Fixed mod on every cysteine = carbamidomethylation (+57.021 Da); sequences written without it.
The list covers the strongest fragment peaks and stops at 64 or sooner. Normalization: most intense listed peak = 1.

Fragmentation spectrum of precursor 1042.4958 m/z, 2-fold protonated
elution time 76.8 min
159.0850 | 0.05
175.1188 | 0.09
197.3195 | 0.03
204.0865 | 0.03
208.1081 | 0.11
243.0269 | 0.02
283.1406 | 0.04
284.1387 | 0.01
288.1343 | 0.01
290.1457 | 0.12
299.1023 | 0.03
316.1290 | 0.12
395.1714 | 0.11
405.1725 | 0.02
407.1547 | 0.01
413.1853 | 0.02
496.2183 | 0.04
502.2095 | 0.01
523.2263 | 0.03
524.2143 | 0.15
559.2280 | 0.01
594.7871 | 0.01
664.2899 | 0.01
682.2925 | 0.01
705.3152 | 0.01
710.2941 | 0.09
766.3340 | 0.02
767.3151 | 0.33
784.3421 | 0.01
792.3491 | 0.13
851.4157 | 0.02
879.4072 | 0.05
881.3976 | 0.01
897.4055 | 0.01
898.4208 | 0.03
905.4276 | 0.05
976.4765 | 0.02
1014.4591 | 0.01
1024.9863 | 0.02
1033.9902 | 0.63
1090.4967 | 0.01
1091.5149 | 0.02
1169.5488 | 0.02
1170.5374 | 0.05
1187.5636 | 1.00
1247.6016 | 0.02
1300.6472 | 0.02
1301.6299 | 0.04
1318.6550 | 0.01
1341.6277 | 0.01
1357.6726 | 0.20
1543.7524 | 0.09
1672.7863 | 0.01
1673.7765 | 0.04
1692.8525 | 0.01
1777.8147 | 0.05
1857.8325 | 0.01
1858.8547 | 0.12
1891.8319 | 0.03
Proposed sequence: QPWEWGIPNAISSNVDDR (prob. 0.99)
Modified residues: none; Intensity explained: 87%; Backbone bonds with an ion: 14 of 17; Organism: Sordaria macrospora; Measured neutral mass: 2082.977 Da; Order not shown by the fragments: Q1-P2, S13-V15
Fragment assignments: 175.1188 [y1], 208.1081 [b2-H2O], 283.1406 [internal PNA], 284.1387 [internal PW], 288.1343 [internal WE-CO], 290.1457 [y2], 316.1290 [internal WE], 395.1714 [b3-NH3], 405.1725 [y3], 502.2095 [internal WEW], 523.2263 [b4-H2O], 524.2143 [b4-NH3], 559.2280 [internal WEWG], 705.3152 [y6], 710.2941 [b5-NH3], 766.3340 [b6-H2O], 767.3151 [b6-NH3], 784.3421 [b6], 792.3491 [y7], 879.4072 [b7-H2O], 905.4276 [y8], 976.4765 [y9], 1033.9902 [p-NH3²⁺], 1090.4967 [y10], 1169.5488 [y11-H2O], 1170.5374 [y11-NH3], 1187.5636 [y11], 1300.6472 [y12], 1357.6726 [y13], 1543.7524 [y14], 1672.7863 [y15], 1777.8147 [b16-NH3], 1858.8547 [y16]

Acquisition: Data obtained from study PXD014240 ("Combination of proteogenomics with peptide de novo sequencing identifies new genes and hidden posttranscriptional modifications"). The sample was prepared from Sordaria macrospora. The sample: strain: R19027 (wild type); genotype: wild type; genome: PRJNA391581; material: mycelium; time: 7 days; medium: BMM liquid medium; method: trypsin digestion, pH 8. Proteins were subjected to digestion with trypsin.